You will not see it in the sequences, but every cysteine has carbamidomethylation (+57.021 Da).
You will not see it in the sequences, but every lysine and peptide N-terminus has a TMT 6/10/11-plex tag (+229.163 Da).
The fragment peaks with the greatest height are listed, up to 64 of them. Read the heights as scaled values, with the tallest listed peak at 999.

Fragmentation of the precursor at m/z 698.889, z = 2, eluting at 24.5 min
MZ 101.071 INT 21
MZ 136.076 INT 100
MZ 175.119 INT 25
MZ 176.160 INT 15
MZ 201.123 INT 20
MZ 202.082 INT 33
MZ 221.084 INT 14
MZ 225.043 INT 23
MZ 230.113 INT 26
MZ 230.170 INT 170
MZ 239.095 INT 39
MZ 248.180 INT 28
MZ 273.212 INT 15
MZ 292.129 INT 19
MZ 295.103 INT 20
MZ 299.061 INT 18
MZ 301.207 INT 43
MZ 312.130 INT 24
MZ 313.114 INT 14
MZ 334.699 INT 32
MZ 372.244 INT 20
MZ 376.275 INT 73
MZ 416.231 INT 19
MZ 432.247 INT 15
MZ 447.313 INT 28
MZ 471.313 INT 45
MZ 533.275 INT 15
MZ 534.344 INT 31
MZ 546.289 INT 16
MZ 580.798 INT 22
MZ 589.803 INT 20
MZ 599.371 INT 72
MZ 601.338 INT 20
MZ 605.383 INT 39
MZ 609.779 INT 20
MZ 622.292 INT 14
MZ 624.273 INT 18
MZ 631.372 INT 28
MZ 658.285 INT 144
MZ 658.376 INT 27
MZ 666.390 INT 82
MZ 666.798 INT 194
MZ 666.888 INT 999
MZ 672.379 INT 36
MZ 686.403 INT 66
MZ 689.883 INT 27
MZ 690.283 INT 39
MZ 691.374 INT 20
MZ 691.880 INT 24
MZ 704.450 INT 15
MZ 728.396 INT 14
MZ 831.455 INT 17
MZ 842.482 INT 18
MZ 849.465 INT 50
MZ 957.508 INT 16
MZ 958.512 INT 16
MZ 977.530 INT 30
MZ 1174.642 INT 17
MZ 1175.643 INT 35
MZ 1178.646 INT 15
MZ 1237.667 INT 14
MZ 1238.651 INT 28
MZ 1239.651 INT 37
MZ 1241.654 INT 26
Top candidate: AMNM[+15.9949]VASAK
Chance of being right: 90%
Other contenders: none
Molecular formula: C53[13C]8H107N13[15N]2O17S2
Explained intensity: 46%
Bond coverage: 8 of 8
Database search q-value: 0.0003
Protein's organism: Oceanidesulfovibrio marinus
Precursor neutral mass: 1395.763 Da
Stretches of unproven order: none
What each peak is: whole tag 230.170 | a1 273.212 | b1 301.207 | y1 376.275 | b2 432.247 | y2 447.313 | y3 534.344 | b3 546.289 | y4 605.383 | precursor-CH4SO++ 666.888 | precursor-H2O++ 689.883 | y5 704.450 | b5-CH4SO 728.396

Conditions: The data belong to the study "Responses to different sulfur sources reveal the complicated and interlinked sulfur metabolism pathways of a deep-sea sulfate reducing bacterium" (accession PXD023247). The origin of the sample is Oceanidesulfovibrio marinus. Sample details: run type: fraction series; strain: CS1; material: cells. Protein cleavage by trypsin. MS2 spectra: HCD, acquired on Q Exactive Plus.